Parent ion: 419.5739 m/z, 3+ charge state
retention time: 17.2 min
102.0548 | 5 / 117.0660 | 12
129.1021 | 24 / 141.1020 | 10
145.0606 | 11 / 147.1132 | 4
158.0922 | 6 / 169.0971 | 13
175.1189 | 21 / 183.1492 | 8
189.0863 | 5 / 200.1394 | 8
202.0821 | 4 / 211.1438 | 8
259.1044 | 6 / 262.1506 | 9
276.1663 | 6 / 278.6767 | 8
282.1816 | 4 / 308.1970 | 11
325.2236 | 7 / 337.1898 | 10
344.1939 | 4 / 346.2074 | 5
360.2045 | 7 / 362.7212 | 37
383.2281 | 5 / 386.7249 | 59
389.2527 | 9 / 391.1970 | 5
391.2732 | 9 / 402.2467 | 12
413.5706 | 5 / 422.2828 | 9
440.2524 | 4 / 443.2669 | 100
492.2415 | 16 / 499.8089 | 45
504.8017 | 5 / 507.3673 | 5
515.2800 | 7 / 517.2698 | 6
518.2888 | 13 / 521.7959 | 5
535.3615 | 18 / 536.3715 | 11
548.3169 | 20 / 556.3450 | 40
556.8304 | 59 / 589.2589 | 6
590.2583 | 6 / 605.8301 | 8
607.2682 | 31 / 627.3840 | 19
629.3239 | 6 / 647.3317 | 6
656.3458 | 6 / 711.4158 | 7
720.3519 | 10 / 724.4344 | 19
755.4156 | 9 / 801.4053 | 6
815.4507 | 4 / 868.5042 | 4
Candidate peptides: {"GSNIIVRDGGLR": "very high, 99%"}
PTMs: none | Mass error: +0.1 ppm | Intensity explained: 46% | Cleavages seen: 8 of 11 | Neutral mass: 1255.700 Da
Fragment matches:
- 175.1189: y1
- 402.2467: y4
- 517.2698: y5
- 337.1898: y6++
- 386.7249: y7++
- 443.2669: y8++
- 499.8089: y9++
- 556.8304: y10++
- 145.0606: b2
- 259.1044: b3
- 158.0922: y1-NH3
- 656.3458: y6-NH3
- 755.4156: y7-NH3
- 868.5042: y8-NH3
- 548.3169: y10-NH3++
- 117.0660: a2
- 413.5706: precursor-H2O+++
- 202.0821: SN internal
Further peaks fit a co-eluting peptide: DTKLGPEEITR, charge 3, m/z 420.23; its peaks: y2 276.1663, y3 389.2527, b5 515.2800, y5 647.3317, y7 801.4053

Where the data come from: The sample derives from Akkermansia muciniphila ATCC BAA-835. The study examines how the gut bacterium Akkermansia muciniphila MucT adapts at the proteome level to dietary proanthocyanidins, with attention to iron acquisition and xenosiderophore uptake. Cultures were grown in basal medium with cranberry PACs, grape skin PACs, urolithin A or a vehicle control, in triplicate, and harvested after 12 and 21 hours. Experimental condition: strain: MucT (ATCC BAA-835); material: cells; medium: basal medium; treatment: vehicle control; time: 12 h. Proteins were proteolysed with trypsin. Acquired on Orbitrap Exploris 480 with HCD.